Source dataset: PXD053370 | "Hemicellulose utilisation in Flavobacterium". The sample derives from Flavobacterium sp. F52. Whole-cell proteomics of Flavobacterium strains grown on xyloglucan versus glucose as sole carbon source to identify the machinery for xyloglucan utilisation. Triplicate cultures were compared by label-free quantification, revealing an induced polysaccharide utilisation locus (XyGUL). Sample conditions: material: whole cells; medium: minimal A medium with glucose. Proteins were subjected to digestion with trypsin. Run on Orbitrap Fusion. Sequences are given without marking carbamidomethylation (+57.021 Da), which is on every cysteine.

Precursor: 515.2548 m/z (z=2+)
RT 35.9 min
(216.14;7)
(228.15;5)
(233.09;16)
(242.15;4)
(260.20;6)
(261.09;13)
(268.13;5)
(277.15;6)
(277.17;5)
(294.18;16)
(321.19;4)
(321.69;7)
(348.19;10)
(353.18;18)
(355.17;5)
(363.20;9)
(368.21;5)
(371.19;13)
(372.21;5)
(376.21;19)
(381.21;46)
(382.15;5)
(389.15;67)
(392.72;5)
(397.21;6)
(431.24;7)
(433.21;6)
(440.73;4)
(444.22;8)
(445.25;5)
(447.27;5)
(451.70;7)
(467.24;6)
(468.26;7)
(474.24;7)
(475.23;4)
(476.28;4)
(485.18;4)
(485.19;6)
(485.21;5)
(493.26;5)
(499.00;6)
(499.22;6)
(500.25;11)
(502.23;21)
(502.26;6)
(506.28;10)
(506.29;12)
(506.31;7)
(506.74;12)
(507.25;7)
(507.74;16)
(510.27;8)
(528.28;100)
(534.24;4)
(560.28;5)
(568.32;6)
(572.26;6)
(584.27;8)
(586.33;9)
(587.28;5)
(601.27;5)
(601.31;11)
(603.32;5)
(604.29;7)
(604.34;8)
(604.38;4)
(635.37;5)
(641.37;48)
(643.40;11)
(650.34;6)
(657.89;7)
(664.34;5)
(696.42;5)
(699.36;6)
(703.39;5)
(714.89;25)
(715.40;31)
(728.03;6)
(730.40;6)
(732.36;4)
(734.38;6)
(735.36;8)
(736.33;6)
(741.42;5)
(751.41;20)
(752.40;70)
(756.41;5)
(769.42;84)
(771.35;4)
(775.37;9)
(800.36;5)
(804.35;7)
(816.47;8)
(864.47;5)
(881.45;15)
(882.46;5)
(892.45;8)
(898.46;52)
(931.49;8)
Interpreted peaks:
  294.18 y2 +KF
  381.21 y3 +S
  528.28 y4 +F
  641.37 y5 +L
  321.19 y5++
  769.42 y6 +Q
  898.46 y7 +E
  261.09 b2 +ME
  389.15 b3 +Q
  502.23 b4 +L
  736.33 b6 +FS
  277.15 y2-NH3
  363.20 y3-H2O
  510.27 y4-H2O
  751.41 y6-H2O
  752.40 y6-NH3
  376.21 y6-H2O++
  881.45 y7-NH3
  440.73 y7-H2O++
  485.21 b4-NH3
  233.09 a2
  474.24 a4
  506.74 precursor-NH3++
  476.28 LFSK internal
Peptide candidates:
1) MEQLFSKF: firm
PTMs: none
Molecular formula: C48H72N10O13S
Mass error: -4.9 ppm
Matched intensity: 54%
Bond coverage: 6 of 7
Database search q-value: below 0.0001